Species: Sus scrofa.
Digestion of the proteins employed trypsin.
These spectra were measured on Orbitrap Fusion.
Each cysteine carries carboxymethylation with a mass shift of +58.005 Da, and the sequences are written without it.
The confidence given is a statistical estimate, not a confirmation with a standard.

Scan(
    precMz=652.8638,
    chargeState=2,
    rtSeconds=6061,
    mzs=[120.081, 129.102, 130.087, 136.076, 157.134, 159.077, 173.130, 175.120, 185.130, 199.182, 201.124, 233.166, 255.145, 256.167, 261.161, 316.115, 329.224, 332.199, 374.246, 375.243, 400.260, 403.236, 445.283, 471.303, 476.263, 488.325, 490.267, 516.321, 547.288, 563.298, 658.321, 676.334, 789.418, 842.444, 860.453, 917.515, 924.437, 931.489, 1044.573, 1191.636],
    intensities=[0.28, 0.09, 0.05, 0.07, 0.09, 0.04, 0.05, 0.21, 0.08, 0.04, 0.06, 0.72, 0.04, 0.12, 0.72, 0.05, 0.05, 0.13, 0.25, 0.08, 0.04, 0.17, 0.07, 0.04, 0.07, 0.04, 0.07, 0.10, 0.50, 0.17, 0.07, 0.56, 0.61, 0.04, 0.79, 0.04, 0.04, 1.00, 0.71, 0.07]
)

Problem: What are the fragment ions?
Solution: 931.489 is y9, 860.453 is y8, 261.161 is b2, 233.166 is a2, 1044.573 is y10, 789.418 is y7, 676.334 is y6, 547.288 is y5, 120.081 is F immonium, 374.246 is b3, 175.120 is y1, 403.236 is y3, 332.199 is FLA internal, 256.167 is LAA internal, 516.321 is b5, 157.134 is LA-CO internal, 185.130 is LA internal, 445.283 is b4, 490.267 is y4, 1191.636 is y11, 658.321 is y6-H2O, 201.124 is SL internal, 173.130 is SL-CO internal, 488.325 is a5, 842.444 is y8-H2O

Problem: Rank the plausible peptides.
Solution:
* LFLAALEGSLDR (confidence 99%)

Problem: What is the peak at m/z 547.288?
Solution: The peak at m/z 547.288 is assigned to y5, which represents the last 5 residues (GSLDR), charge 1+.

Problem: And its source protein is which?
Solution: Tripartite motif-containing protein 72 (MG53, A0A1W6R2B4), residues 181 to 192; number of other genes with the same peptide: 6.

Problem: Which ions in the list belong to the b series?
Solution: b2, b3, b4 and b5.

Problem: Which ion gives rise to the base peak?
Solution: What appears at m/z 931.489 is y9, namely the last 9 residues (AALEGSLDR), charge 1+.